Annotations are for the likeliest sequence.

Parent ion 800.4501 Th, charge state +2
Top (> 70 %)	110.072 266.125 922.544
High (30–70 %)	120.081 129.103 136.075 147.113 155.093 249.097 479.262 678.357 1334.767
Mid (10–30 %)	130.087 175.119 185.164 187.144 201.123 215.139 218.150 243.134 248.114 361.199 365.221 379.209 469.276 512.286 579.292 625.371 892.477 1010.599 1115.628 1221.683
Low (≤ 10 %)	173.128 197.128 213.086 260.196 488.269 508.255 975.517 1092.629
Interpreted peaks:
147.113	y1 +K
218.150	y2 +A
365.221	y3 +F
512.286	y4 +F
625.371	y5 +I
922.544	y8 +PTV
1092.629	y10 +AV
1221.683	y11 +E
1334.767	y12 +I
266.125	b2 +HQ
379.209	b3 +I
508.255	b4 +E
579.292	b5 +A
678.357	b6 +V
975.517	b9 +PTV
488.269	b9²⁺
129.103	y1-H2O
130.087	y1-NH3
201.123	y2-NH3
248.114	b2-H2O
249.097	b2-NH3
361.199	b3-H2O
479.262	b9-H2O²⁺
197.128	int. VP
215.139	int. IE-CO
243.134	int. IE
110.072	H immonium
120.081	F immonium
Assignment: HQIEAVPTVIFFAK (prob. 99%)
Modifications: none; Monoisotopic mass: 1598.8821 Da; Bonds covered: 10 of 13; Source protein: LD40224p (Grx3, Q9VJZ6); Taxon: Drosophila melanogaster; Measured neutral mass: 1598.886 Da; Order taken from the database: H1-Q2, P7-V9

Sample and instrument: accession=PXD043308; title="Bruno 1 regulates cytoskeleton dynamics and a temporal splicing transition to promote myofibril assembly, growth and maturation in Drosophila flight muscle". The sample under study is from Drosophila melanogaster. Recorded for this sample: material: flight muscle. Peptides were produced with trypsin as the protease. MS2 spectra: HCD, acquired on Q Exactive HF.